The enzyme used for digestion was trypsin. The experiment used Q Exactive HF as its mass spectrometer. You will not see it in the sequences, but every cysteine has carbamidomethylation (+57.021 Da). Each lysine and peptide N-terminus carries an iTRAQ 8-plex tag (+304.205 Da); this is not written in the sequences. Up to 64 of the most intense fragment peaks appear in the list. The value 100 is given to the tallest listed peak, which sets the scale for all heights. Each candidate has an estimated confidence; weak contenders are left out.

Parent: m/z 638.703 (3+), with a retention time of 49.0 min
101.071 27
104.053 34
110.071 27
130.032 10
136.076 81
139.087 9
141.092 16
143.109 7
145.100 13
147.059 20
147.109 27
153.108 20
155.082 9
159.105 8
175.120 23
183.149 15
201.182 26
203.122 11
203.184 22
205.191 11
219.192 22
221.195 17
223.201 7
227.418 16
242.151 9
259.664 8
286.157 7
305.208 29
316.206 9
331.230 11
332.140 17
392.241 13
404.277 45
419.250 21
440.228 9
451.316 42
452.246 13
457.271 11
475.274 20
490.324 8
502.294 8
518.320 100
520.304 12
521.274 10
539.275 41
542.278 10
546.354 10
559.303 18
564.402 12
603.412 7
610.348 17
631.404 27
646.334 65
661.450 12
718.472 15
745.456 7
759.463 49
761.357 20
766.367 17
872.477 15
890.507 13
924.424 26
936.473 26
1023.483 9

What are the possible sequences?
{"M[Oxidation]AENLGFLGPLK": 0.99}

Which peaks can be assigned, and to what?
104.053 is imm(M), 305.208 is whole tag, 331.230 is y3²⁺, 451.316 is y1, 452.246 is b1, 564.402 is y2, 661.450 is y3, 718.472 is y4, 766.367 is b4, 872.477 is b6-CH4SO, 936.473 is b6

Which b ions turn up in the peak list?
b1, b4 and b6.

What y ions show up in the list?
y1, y2, y3 and y4.